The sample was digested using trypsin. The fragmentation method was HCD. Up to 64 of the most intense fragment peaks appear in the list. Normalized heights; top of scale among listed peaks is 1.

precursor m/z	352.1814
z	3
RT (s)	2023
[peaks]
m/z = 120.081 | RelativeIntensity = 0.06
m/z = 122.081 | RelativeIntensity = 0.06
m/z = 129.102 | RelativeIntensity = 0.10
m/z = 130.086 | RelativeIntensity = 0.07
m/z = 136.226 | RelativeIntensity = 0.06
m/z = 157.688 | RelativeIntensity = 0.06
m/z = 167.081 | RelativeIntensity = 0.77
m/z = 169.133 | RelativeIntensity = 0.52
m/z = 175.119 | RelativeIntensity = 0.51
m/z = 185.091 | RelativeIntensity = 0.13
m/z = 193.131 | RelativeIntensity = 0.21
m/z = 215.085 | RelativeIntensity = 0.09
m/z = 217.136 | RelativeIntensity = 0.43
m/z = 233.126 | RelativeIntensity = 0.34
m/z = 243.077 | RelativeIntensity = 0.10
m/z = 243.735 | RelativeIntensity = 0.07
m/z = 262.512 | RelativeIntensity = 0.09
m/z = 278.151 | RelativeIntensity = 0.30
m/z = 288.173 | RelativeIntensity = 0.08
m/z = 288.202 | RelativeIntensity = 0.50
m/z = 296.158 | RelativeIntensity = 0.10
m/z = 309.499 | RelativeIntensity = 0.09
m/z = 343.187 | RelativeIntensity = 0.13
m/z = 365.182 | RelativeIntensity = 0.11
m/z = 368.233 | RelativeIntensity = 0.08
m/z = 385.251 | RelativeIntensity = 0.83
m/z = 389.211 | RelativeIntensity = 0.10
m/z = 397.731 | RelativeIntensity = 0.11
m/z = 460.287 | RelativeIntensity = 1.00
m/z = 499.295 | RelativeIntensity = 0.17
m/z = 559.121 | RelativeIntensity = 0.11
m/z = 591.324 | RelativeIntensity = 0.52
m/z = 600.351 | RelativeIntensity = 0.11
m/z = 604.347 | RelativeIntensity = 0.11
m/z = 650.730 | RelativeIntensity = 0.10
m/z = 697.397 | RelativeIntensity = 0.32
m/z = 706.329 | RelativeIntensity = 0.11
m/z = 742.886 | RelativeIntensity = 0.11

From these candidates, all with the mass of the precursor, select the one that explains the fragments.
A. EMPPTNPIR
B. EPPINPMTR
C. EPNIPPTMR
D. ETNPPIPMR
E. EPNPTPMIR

Answer: A

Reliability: 99%
Identified fragments:
175.119,y1
193.131,y3++
243.077,b2-H2O
278.151,PPT-H2O internal
288.202,y2
296.158,PPT internal
368.233,y3-NH3
385.251,y3
389.211,y7-NH3++
397.731,y7++
499.295,y4
600.351,y5
697.397,y6